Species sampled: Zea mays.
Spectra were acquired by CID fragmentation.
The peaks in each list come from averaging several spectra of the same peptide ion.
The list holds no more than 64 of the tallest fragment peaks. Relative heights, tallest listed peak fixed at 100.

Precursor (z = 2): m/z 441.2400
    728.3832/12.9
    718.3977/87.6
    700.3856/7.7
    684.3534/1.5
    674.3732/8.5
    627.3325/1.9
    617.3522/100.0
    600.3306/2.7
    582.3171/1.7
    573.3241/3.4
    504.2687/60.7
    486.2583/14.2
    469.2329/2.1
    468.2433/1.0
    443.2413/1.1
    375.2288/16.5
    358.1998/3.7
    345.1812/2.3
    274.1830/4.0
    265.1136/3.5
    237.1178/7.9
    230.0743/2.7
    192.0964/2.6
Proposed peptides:
* YTIETVR (0.99)
Molecular formula: C39H64N10O13 | Calculated mass: 880.4654 Da | Explained intensity: 88% | Backbone bonds with an ion: 5 of 6
Ion assignments: 237.1178 [a2], 265.1136 [b2], 274.1830 [y2], 358.1998 [y3-NH3], 375.2288 [y3], 443.2413 [int. IETV], 486.2583 [y4-H2O], 504.2687 [y4], 600.3306 [y5-NH3], 617.3522 [y5], 700.3856 [y6-H2O], 718.3977 [y6]